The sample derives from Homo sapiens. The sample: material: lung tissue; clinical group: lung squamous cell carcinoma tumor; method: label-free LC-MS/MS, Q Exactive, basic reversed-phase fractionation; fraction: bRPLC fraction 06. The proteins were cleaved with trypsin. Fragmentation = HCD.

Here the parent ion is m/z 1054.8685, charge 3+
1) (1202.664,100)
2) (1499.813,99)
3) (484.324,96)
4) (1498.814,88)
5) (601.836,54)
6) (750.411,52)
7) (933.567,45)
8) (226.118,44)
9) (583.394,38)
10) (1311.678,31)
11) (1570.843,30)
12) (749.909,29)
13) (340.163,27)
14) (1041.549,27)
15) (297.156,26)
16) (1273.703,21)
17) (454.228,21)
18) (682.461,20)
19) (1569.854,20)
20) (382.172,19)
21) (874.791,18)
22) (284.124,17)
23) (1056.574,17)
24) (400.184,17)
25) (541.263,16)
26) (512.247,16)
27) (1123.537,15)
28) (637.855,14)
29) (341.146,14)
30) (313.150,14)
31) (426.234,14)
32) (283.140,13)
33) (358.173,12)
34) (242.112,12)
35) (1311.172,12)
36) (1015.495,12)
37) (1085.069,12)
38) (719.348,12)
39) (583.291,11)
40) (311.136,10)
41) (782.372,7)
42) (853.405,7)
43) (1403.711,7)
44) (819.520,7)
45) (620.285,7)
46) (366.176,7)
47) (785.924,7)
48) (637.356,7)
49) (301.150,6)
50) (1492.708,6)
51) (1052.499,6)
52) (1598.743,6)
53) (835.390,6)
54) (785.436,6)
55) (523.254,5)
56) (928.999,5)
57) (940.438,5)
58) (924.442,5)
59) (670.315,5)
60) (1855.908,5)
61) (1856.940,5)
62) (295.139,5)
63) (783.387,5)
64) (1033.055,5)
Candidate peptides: {"(+43.01)-VASGPSPGEGISPQSAQAPQAPGDNHVVPVLR": 0.90}
Mods: carbamylation on the N-terminus | Precursor error: -0.5 ppm | Share of listed intensity explained: 73% | Taxon: Homo sapiens | Order not shown by the fragments: V1-S3, P5-S6, P7-Q17, P19-Q20, P22-D24, P29-R32
Fragment matches:
ion	m/z
int. PQ	226.118
int. SGP	242.112
b3-H2O	283.140
int. PGE	284.124
int. SPQ-H2O	295.139
int. QAP	297.156
b3	301.150
int. SPQ	313.150
b4-H2O	340.163
int. PGEG	341.146
b4	358.173
int. SPQS	400.184
int. ISPQ	426.234
int. PGEGI	454.228
y4	484.324
int. PQSAQ	512.247
int. PGEGIS	541.263
y5	583.394
y11++	601.836
y12++	637.356
y6	682.461
y14++	749.909
y15++	785.436
y7	819.520
y8	933.567
y11	1202.664
y12	1273.703
y26++	1311.172
y26++ M+1	1311.678
y14	1498.814
y14 M+1	1499.813
y15	1569.854